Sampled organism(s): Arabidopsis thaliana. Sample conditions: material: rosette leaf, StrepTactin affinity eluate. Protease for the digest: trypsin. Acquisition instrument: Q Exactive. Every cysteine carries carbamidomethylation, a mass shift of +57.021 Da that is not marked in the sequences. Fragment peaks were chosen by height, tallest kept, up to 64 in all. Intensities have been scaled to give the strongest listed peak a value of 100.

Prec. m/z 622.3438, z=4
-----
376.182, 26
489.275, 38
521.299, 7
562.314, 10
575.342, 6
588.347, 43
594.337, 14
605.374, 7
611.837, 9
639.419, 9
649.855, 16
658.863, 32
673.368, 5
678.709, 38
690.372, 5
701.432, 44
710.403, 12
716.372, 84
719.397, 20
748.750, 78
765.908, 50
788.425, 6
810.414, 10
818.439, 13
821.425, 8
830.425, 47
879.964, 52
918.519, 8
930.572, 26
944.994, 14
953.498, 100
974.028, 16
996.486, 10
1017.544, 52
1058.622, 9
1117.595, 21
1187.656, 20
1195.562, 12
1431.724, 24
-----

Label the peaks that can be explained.
m/z 489.275: y4
m/z 588.347: y5 +V
m/z 701.432: y6 +L
m/z 930.572: y8 +TK
m/z 1058.622: y9 +Q
m/z 1187.656: y10 +E
m/z 594.337: y10++
m/z 658.863: y11++ +E
m/z 1431.724: y12 +D
m/z 716.372: y12++
m/z 765.908: y13++ +V
m/z 830.425: y14++ +E
m/z 879.964: y15++ +V
m/z 953.498: y16++ +F
m/z 1017.544: y17++ +K
m/z 678.709: y17+++
m/z 748.750: y19+++ +PL
m/z 521.299: y9-NH3++
m/z 649.855: y11-H2O++
m/z 821.425: y14-H2O++
m/z 944.994: y16-NH3++

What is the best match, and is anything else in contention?
EIPLKFVEVDEEQTKLVLSNR
Confidence in the match: confident

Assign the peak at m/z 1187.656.
The peak at m/z 1187.656 is assigned to y10, which represents the last 10 residues (EQTKLVLSNR), charge 1+.